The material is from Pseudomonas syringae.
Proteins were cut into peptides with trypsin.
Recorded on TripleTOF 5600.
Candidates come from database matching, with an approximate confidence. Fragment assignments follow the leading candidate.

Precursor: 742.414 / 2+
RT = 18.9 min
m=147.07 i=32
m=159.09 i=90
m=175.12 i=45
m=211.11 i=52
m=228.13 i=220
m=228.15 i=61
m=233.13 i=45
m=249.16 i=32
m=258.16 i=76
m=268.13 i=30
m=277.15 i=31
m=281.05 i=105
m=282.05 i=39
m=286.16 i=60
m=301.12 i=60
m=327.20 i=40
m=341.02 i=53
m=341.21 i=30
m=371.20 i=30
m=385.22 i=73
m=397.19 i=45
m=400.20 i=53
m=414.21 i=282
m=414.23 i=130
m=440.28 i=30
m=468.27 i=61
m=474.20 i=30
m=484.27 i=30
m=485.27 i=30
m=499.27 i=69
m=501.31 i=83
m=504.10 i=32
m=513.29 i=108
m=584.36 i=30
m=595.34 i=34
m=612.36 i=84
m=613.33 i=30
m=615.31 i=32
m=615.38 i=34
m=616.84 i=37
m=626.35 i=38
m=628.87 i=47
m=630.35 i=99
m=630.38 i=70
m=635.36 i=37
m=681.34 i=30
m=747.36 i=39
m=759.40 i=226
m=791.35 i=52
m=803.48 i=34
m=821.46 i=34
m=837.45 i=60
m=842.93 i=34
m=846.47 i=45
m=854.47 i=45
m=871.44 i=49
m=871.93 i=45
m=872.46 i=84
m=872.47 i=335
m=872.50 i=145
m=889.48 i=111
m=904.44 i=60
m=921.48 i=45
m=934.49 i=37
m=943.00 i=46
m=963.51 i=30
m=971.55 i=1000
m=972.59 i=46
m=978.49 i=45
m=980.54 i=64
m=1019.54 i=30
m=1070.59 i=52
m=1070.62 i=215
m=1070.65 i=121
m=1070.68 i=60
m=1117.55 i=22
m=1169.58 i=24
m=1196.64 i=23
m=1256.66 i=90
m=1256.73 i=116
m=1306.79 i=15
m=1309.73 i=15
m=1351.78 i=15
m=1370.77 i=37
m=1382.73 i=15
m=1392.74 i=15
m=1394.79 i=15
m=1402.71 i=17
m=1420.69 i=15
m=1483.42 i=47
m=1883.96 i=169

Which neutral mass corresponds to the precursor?
Neutral mass = 2 × (m/z − 1.00728) = 1482.813 Da.

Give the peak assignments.
159.09 = imm(W), 175.12 = y1, 211.11 = b2-NH3, 228.13 = b2, 327.20 = int(NVL), 371.20 = y6-H2O++, 385.22 = int(WVV), 397.19 = b3-NH3, 400.20 = int(NWV), 414.21 = b3, 499.27 = int(NWVV), 501.31 = y4, 513.29 = b4, 584.36 = a5, 612.36 = b5, 613.33 = y5-NH3, 628.87 = y10++, 630.35 = y5, 759.40 = y6, 837.45 = b7-NH3, 854.47 = b7, 872.47 = y7, 971.55 = y8, 1070.62 = y9, 1196.64 = b10, 1309.73 = b11, 1370.77 = y11

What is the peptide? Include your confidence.
LNWVVLEENVLR
Confidence in the match: 99%

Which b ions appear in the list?
b2, b3, b4, b5, b7, b10 and b11.